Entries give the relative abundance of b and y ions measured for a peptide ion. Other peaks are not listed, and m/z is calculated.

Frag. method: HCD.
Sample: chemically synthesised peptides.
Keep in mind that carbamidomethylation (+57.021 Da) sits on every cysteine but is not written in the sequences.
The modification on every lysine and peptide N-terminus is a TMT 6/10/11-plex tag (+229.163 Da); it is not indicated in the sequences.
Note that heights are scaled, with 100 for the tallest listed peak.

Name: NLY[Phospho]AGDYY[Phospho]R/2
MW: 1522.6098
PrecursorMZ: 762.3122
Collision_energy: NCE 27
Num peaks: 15
175.119 27 y1+
344.213 34 b1+
418.149 13 y2+
457.297 23 b2+
581.212 100 y3+
696.239 7 y4+
700.327 26 b3+
771.364 15 b4+
824.297 18 y6+
828.385 8 b5+
943.412 89 b6+
1067.327 15 y7+
1106.476 14 b7+
1180.411 16 y8+
1349.505 15 b8+

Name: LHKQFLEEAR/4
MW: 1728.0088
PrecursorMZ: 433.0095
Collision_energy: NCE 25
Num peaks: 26
175.119 7 y1+
240.660 23 b2++
246.156 29 y2+
279.862 8 b3+++
309.166 4 y5++
322.548 100 b4+++
343.254 8 b1+
371.571 74 b5+++
375.199 22 y3+
382.701 2 y6++
409.266 18 b6+++
419.289 60 b3++
452.280 15 b7+++
480.313 4 b2+
483.318 47 b4++
495.294 12 b8+++
504.241 79 y4+
518.973 1 b9+++
556.853 38 b5++
613.395 8 b6++
617.325 43 y5+
625.359 13 y8++
677.916 4 b7++
742.437 1 b8++
764.394 27 y6+
892.452 5 y7+

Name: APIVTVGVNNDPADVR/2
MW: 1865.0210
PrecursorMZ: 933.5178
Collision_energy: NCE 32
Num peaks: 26
175.119 10 y1+
274.187 83 y2+
301.207 52 b1+
389.214 2 y3+
398.260 3 b2+
511.344 13 b3+
557.304 100 y5+
610.413 17 b4+
672.331 1 y6+
711.460 12 b5+
783.418 2 y15++
810.529 10 b6+
867.550 6 b7+
900.417 3 y8+
966.619 5 b8+
999.485 2 y9+
1056.507 9 y10+
1080.661 2 b9+
1155.575 4 y11+
1194.704 1 b10+
1256.623 7 y12+
1309.731 22 b11+
1355.691 4 y13+
1468.775 1 y14+
1565.828 16 y15+
1592.848 6 b14+